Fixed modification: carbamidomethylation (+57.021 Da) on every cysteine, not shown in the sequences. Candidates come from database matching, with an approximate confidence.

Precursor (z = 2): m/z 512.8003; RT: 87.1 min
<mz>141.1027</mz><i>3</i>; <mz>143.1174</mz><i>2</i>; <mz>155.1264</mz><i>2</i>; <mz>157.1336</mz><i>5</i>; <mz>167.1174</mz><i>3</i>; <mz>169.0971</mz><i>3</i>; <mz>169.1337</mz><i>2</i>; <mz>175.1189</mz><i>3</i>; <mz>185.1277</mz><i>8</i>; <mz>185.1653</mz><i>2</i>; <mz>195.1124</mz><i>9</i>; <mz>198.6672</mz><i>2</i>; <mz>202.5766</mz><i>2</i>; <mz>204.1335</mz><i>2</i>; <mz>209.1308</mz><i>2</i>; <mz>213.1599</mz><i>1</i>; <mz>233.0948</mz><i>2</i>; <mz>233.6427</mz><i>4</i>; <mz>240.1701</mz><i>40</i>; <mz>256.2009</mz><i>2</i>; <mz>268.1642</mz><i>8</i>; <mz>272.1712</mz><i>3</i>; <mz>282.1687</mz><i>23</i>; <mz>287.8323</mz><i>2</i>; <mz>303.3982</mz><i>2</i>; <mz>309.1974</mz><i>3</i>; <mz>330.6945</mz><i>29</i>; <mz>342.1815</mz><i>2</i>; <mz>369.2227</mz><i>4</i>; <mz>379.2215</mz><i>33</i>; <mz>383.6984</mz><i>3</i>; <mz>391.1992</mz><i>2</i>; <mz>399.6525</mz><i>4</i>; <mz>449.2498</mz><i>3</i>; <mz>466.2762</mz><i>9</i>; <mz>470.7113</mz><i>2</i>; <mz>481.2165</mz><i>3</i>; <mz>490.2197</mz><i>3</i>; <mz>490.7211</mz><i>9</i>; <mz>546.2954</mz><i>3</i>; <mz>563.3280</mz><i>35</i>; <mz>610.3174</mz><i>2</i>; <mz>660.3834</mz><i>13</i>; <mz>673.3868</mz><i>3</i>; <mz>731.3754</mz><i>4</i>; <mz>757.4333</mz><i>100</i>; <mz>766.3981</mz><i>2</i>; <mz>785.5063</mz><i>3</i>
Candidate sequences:
1. GPLPPPPPPR, probability 99%
Modifications: none | Mass error: -0.5 ppm | Explained intensity: 78% | Protein: Zinc finger CCHC domain-containing protein 2 (ZCCHC2, Q9C0B9) | Organism: Homo sapiens | Precursor neutral mass: 1023.586 Da | Residues the ladder does not order: G1-L3
What each peak is:
mz,ion
167.1174,internal-PP-CO
175.1189,y1
195.1124,internal-PP
240.1701,a3
268.1642,b3
272.1712,y2
282.1687,y5 2+
330.6945,y6 2+
369.2227,y3
379.2215,y7 2+
449.2498,y4-NH3
466.2762,y4
546.2954,y5-NH3
563.3280,y5
660.3834,y6
757.4333,y7

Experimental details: The sample was taken from Homo sapiens. Sample details: strain: U2OS; material: whole cell lysate; method: SILAC (light vs heavy arginine), Q Exactive Top10 DDA. Enzyme used for proteolysis: trypsin. The fragments were produced by HCD.